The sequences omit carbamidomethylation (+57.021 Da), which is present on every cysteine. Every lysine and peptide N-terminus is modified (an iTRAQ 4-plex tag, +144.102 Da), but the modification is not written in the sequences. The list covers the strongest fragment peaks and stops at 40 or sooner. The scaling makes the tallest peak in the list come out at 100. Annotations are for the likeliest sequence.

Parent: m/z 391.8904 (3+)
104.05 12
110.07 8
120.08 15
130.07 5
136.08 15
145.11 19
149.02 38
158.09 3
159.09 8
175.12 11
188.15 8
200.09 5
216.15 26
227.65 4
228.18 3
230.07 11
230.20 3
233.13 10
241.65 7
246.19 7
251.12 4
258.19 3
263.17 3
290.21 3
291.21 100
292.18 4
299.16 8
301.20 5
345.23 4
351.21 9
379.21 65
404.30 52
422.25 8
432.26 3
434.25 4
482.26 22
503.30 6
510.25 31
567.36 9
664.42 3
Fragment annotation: 291.21 -> y(1) +K | 404.30 -> y(2) +I | 567.36 -> y(3) +Y | 664.42 -> y(4) +P | 216.15 -> b(1) +A | 379.21 -> b(2) +Y | 510.25 -> b(3) +M | 188.15 -> a(1) | 351.21 -> a(2) | 482.26 -> a(3) | 104.05 -> Imm-M | 136.08 -> Imm-Y | 145.11 -> cleaved tag
Likeliest peptide: AYMPYIK
Est. probability: 99%
Modified residues: only the fixed ones
Monoisotopic mass: 1172.6507 Da
Precursor error: -1.2 ppm
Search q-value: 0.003
Species: Mus musculus
Order not fixed by the main ion series: none

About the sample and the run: Source organism: Mus musculus. Protein digestion was performed with trypsin. What were the spectra measured on? Q Exactive.